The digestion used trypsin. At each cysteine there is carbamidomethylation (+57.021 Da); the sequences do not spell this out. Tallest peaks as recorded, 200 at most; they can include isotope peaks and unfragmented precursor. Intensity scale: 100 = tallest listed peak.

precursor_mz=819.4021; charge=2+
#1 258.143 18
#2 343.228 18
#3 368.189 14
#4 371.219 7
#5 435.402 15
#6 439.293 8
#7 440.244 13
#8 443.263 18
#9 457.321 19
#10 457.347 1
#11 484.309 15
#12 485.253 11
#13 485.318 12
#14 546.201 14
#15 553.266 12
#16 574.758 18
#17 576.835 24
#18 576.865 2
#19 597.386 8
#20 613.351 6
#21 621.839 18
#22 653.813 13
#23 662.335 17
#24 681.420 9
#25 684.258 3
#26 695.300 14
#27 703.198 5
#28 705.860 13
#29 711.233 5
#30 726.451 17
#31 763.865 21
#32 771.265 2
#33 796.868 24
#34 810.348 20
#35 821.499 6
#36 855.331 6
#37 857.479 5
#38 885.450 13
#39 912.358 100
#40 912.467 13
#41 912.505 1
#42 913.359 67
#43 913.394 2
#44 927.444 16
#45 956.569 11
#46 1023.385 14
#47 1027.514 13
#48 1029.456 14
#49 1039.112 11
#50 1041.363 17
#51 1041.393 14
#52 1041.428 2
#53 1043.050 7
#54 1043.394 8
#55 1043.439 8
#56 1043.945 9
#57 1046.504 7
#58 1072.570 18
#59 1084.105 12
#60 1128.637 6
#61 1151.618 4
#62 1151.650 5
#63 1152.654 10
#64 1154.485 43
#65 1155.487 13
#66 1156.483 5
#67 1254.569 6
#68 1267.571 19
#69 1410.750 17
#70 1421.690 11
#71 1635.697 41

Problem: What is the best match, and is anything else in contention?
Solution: ISGLLLEGCSFDGNR
Conf.: 99%

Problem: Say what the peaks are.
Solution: b3 (258.143); b4 (371.219); b5 (484.309); b6 (597.386); y6 (695.300); b7 (726.451); y7 (855.331); y8 (912.358); y8 13C (913.359); y9-H2O (1023.385); y9 (1041.393); y10 (1154.485); y10 13C (1155.487); y10 13C2 (1156.483); y11 (1267.571)

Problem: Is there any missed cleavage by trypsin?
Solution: Zero.

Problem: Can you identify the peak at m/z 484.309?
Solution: The ion observed at m/z 484.309 is b5. It represents the first 5 residues (ISGLL), charge 1+.

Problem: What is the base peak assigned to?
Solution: The peak at m/z 912.358 is the ion y8, which here means the last 8 residues (GCSFDGNR), charge 1+.

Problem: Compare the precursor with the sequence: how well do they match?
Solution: Calculated m/z: 819.4012; error: +1.1 ppm.